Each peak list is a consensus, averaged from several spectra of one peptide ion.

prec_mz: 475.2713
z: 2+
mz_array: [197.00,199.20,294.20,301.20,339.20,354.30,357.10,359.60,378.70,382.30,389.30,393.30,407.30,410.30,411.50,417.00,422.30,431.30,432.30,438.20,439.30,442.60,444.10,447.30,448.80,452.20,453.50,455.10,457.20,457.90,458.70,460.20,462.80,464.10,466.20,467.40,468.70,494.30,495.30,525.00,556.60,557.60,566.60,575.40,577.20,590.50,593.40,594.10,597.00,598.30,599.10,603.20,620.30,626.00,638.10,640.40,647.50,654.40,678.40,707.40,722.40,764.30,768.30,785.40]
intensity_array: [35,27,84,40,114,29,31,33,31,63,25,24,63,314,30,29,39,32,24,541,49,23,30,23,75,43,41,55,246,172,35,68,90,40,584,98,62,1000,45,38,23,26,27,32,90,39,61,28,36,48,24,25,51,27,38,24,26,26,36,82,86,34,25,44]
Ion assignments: 294.20 is y2+, 339.20 is b3-H2O+, 357.10 is b3+, 389.30 is y3-H2O+, 407.30 is y3+, 438.20 is b4-H2O+, 466.20 is prec-H2O++, 494.30 is y4+, 495.30 is y4+ M+1, 575.40 is y5-H2O+, 593.40 is y5+, 707.40 is y6+, 785.40 is b7-H2O+
Peptide call: ELNVSLFK
Probability correct: 99%
Next best: -
Modified residues: none
Formula: C44H72N10O13
Backbone bonds with an ion: 5 of 7
Source protein: Probable choline-phosphate cytidylyltransferase (SPCC1827.02c, O74975)
Location: 254-261

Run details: The sample was prepared from Schizosaccharomyces pombe. These are CID spectra. Fragment masses are of low resolution, good to about 0.5 m/z.